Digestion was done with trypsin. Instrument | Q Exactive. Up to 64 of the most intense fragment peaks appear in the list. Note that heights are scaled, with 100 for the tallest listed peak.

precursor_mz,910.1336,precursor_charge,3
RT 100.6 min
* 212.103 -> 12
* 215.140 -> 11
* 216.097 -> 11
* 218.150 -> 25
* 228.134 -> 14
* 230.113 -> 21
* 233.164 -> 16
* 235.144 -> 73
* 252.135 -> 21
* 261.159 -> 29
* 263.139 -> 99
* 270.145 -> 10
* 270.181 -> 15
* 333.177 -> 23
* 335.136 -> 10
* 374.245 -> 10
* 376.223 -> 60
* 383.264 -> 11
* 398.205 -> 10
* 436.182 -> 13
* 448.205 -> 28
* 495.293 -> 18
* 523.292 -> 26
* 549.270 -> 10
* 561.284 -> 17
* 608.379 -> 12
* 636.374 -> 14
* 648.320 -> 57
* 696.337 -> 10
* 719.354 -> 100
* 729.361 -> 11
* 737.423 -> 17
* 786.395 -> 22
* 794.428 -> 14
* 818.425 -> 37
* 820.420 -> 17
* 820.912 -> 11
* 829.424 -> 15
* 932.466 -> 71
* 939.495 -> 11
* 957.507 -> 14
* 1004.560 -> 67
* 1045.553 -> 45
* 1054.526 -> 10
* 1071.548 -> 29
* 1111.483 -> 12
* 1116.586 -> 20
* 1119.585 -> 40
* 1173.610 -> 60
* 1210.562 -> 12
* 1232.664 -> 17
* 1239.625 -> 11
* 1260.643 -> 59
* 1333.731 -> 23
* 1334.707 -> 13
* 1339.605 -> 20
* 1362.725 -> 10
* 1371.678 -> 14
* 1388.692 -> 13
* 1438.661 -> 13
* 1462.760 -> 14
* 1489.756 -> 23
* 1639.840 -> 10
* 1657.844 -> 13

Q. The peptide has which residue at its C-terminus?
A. Lysine [K].

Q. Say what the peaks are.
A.
* 218.150 = y2
* 333.177 = y3
* 448.205 = y4
* 561.284 = y5
* 648.320 = y6
* 719.354 = y7
* 818.425 = y8
* 932.466 = y9
* 1045.553 = y10
* 1116.586 = y11
* 1173.610 = y12
* 1260.643 = y13
* 1388.692 = y14
* 1489.756 = y15
* 1657.844 = y17
* 829.424 = y17(2+)
* 263.139 = b2
* 376.223 = b3
* 523.292 = b4
* 636.374 = b5
* 737.423 = b6
* 957.507 = b8
* 1071.548 = b9
* 1371.678 = y14-NH3
* 1639.840 = y17-H2O
* 820.420 = y17-H2O(2+)
* 820.912 = y17-NH3(2+)
* 939.495 = b8-H2O
* 1054.526 = b9-NH3
* 235.144 = a2
* 495.293 = a4
* 608.379 = a5
* 212.103 = internal-NP
* 215.140 = internal-LT
* 216.097 = internal-QS
* 228.134 = internal-LN
* 230.113 = internal-TQ
* 233.164 = internal-LF-CO
* 252.135 = internal-PAT-H2O
* 261.159 = internal-LF
* 270.145 = internal-PAT
* 335.136 = internal-GYN
* 374.245 = internal-LFL
* 398.205 = internal-PATQ
* 436.182 = internal-TGYN

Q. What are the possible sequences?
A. YVLFLTGYNPATQSGALNVASLDDAK
Posterior probability: 99%